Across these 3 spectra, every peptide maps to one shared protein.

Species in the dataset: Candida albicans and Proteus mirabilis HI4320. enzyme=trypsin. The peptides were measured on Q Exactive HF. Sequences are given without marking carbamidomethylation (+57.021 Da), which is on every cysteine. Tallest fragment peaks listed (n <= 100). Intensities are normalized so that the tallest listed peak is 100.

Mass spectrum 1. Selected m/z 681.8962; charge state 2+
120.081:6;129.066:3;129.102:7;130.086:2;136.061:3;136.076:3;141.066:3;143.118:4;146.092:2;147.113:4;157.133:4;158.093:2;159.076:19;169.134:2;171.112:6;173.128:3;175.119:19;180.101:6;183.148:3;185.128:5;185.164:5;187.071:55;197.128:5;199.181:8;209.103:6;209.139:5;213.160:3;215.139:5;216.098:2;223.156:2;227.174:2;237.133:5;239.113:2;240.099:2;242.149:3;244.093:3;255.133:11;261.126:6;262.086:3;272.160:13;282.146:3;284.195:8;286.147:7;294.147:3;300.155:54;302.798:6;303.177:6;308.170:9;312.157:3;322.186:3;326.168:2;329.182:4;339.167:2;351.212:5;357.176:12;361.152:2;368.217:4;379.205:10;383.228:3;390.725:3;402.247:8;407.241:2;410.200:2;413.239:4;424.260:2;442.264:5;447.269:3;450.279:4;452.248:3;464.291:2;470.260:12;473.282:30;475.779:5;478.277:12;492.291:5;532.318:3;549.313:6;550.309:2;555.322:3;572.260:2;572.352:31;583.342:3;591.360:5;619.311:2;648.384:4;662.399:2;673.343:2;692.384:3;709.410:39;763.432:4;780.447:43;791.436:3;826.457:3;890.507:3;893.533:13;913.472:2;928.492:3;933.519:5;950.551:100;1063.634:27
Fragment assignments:
y_1 175.119
y_2 303.177
y_3 402.247
y_4 473.282
y_5 572.352
y_6 709.410
y_7 780.447
y_7²⁺ 390.725
y_8 893.533
y_8²⁺ 447.269
y_9 950.551
y_9²⁺ 475.779
y_10 1063.634
y_10²⁺ 532.318
b_2 187.071
b_3 300.155
b_4 413.239
b_5 470.260
b_6 583.342
b_8 791.436
b_9 890.507
y_1-NH3 158.093
y_2-NH3 286.147
y_5-NH3 555.322
y_6-NH3 692.384
y_9-NH3 933.519
b_3-H2O 282.146
b_5-H2O 452.248
a_2 159.076
a_3 272.160
a_5 442.264
int. IG-CO 143.118
int. AL-CO 157.133
int. IG 171.112
int. AL 185.128
int. LI-CO 199.181
int. AH 209.103
int. HV-CO 209.139
int. LI 227.174
int. HV 237.133
int. GLA 242.149
int. LIG 284.195
int. AHV 308.170
int. LAH 322.186
int. GLAH 379.205
int. HVAV 407.241
Shortlist:
1. DALIGLAHVAVQR (99%)

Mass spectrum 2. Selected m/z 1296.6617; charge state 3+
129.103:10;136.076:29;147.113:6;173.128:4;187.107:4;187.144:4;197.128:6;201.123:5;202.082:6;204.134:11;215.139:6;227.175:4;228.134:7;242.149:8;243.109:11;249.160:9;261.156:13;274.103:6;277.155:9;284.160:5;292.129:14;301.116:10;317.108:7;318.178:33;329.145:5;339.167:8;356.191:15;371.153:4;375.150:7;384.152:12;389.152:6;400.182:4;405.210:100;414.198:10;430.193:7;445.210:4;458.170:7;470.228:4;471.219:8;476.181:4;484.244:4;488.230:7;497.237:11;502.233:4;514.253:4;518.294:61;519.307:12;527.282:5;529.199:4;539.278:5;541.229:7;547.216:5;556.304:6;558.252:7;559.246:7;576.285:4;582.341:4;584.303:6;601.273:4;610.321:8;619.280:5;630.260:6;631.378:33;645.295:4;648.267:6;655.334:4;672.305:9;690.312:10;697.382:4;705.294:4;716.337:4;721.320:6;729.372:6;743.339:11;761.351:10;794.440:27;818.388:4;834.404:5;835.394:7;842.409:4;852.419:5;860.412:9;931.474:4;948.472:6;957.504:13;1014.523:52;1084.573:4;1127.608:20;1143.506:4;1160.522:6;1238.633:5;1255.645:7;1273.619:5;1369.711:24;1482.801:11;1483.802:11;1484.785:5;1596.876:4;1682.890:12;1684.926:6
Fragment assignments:
y_1 147.113
y_2 204.134
y_3 261.156
y_4 318.178
y_5 405.210
y_6 518.294
y_7 631.378
y_8 794.440
y_9 957.504
y_10 1014.523
y_11 1127.608
y_13 1369.711
y_14 1482.801
b_2 215.139
b_5 488.230
b_6 619.280
b_7 690.312
b_8 761.351
b_9 860.412
b_12 1160.522
b_13 1273.619
y_1-H2O 129.103
y_2-NH3 187.107
y_12-NH3 1238.633
b_2-H2O 197.128
b_3-H2O 284.160
b_5-H2O 470.228
b_7-H2O 672.305
b_8-H2O 743.339
b_9-H2O 842.409
b_12-NH3 1143.506
a_2 187.144
int. SL-CO 173.128
int. SL 201.123
int. NS 202.082
int. IL 227.175
int. LN 228.134
int. QL 242.149
int. NQ 243.109
int. LY-CO 249.160
int. SAD 274.103
int. LY 277.155
int. YQ 292.129
int. NDA 301.116
int. NSD 317.108
int. VND 329.145
int. QLN 356.191
int. TSAD 375.150
int. GYY 384.152
int. ADMA 389.152
int. AVND 400.182
int. NDAI 414.198
int. LNSD 430.193
int. LGYY 497.237
immonium Y 136.076
y_14 iso1 1483.802
Shortlist:
1. LTSADMAAVNDAILYQLNSDVSLINQLGYYIISGGGK (99%)

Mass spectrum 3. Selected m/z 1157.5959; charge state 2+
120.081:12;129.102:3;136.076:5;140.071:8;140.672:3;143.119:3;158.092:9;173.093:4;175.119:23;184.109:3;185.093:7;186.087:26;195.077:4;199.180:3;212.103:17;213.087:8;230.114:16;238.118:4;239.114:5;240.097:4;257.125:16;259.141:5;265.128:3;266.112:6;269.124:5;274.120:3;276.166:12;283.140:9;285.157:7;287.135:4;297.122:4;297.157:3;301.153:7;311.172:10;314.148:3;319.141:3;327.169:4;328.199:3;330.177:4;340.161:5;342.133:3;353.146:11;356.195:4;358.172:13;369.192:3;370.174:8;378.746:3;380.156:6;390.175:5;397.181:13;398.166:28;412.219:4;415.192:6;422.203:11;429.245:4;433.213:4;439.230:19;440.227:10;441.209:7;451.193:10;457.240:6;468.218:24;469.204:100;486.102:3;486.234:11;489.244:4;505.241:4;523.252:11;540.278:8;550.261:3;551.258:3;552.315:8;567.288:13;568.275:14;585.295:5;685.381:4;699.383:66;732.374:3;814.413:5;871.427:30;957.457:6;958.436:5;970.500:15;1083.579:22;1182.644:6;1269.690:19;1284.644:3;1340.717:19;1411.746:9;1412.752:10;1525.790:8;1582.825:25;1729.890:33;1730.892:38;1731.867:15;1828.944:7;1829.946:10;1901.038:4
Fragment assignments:
y_1 175.119
y_2 276.166
y_3 439.230
y_4 552.315
y_5 699.383
y_6 814.413
y_7 871.427
y_8 970.500
y_9 1083.579
y_10 1182.644
y_11 1269.690
y_12 1340.717
y_13 1411.746
y_14 1525.790
y_15 1582.825
y_16 1729.890
y_17 1828.944
b_2 230.114
b_3 301.153
b_4 415.192
b_5 486.234
b_6 585.295
b_7 732.374
y_1-NH3 158.092
y_2-NH3 259.141
y_3-NH3 422.203
b_2-H2O 212.103
b_2-NH3 213.087
b_3-H2O 283.140
b_4-H2O 397.181
b_4-NH3 398.166
b_5-H2O 468.218
b_5-NH3 469.204
b_6-H2O 567.288
b_6-NH3 568.275
b_10-NH3 957.457
int. TA 173.093
int. AN 186.087
int. ANA 257.125
int. TAN-H2O 269.124
int. NAV 285.157
int. TAN 287.135
int. GNAA 314.148
int. FGN 319.141
int. ANAV 356.195
int. TANA 358.172
int. FGNA 390.175
immonium F 120.081
immonium Y 136.076
y_13 iso1 1412.752
y_16 iso1 1730.892
y_17 iso1 1829.946
Shortlist:
1. QTANAVFGNAASVLVGDFIYTR (99%)

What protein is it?
Octaprenyl diphosphate synthase (ispB, B4F2A5, Proteus mirabilis).

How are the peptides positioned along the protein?
LTSADMAAVNDAILYQLNSDVSLINQLGYYIISGGGK (9-45), QTANAVFGNAASVLVGDFIYTR (97-118), DALIGLAHVAVQR (309-321).

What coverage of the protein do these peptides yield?
22% (72 of 323 residues).